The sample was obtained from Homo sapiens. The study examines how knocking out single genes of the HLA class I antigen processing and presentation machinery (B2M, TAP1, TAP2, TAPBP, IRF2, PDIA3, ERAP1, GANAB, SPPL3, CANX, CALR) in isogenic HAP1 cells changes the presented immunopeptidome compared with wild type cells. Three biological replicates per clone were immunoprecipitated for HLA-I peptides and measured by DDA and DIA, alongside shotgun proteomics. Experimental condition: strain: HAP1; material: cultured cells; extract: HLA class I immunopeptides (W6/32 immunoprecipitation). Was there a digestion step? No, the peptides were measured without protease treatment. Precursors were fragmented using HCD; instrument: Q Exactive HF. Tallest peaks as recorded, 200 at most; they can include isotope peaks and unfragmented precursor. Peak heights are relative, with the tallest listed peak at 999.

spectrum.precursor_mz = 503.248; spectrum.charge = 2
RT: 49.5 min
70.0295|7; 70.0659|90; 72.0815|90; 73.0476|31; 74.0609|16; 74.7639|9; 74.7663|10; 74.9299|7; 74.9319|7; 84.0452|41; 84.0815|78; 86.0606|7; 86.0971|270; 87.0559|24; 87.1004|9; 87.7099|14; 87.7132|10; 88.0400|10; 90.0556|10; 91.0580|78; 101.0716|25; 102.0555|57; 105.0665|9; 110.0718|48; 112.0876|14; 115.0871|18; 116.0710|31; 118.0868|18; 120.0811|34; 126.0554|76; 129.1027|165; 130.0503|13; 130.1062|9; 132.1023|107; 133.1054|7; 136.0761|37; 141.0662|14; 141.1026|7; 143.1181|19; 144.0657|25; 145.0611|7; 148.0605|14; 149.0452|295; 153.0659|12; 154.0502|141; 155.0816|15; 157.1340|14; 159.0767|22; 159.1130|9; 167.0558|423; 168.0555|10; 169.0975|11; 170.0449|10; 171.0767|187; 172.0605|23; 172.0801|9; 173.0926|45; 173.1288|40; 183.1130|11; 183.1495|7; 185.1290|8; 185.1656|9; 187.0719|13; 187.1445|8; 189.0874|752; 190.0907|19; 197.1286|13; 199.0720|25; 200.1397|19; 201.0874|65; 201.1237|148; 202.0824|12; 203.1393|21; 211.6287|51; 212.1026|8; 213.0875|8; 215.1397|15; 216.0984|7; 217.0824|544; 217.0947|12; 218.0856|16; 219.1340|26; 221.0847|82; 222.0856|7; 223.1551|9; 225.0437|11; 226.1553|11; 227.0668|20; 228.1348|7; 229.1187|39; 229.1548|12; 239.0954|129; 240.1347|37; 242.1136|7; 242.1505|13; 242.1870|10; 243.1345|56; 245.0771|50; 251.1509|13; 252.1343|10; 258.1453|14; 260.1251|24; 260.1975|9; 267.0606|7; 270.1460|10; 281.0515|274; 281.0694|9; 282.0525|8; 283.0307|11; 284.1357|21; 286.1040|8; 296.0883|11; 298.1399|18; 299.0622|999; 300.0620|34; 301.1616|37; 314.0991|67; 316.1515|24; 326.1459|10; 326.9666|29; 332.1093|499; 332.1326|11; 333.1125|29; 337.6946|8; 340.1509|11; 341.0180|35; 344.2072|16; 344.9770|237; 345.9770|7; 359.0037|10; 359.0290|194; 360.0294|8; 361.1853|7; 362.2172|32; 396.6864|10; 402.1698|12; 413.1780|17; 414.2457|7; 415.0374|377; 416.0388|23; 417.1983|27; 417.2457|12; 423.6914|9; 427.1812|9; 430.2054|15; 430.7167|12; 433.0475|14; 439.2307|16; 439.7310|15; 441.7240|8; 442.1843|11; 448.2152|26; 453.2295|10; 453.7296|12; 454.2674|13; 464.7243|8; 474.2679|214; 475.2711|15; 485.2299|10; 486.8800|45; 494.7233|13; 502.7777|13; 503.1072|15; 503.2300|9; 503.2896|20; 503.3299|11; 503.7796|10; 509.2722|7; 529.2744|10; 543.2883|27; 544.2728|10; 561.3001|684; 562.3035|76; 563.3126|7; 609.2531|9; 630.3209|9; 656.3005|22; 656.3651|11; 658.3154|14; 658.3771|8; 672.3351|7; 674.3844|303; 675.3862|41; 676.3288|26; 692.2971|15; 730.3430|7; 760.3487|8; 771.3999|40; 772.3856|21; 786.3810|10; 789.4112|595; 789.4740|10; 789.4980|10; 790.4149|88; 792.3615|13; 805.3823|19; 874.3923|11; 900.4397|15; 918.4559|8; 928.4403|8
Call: SEDLSGREL 99%
Elemental formula: C40H68N12O18
Matched intensity: 47%
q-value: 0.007
Protein's organism: Homo sapiens
What each peak is: 189.0874 = a2, 561.3001 = y5, 789.4112 = y7, 217.0824 = b2, 332.1093 = b3, 674.3844 = y6, 86.0971 = Imm-L/I, 474.2679 = y4, 201.1237 = int(LS), 132.1023 = y1, 790.4149 = y7 iso1, 562.3035 = y5 iso1, 314.0991 = b3-H2O, 102.0555 = Imm-E, 243.1345 = y2-H2O, 245.0771 = int(ED), 675.3862 = y6 iso1, 84.0452 = Imm-E-H2O, 173.1288 = int(LS-CO), 771.3999 = y7-H2O, 229.1187 = int(DL), 301.1616 = int(SGR), 240.1347 = int(LSG-H2O), 333.1125 = b3 iso1, 543.2883 = y5-H2O, 199.0720 = b2-H2O, 316.1515 = int(DLS), 772.3856 = y7-NH3, 227.0668 = int(ED-H2O), 190.0907 = a2 iso1, 298.1399 = int(DLS-H2O), 218.0856 = b2 iso1, 900.4397 = y8-H2O, 430.2054 = int(SGRE), 475.2711 = y4 iso1, 258.1453 = int(LSG), 112.0876 = Imm-R-NH3, 417.2457 = y3, 183.1130 = int(LS-H2O), 874.3923 = b8, 88.0400 = Imm-D, 544.2728 = y5-NH3, 87.1004 = Imm-L/I iso1, 427.1812 = b4-H2O, 337.6946 = y6^2, 918.4559 = y8, 133.1054 = y1 iso1, 145.0611 = int(SG), 414.2457 = int(LSGR)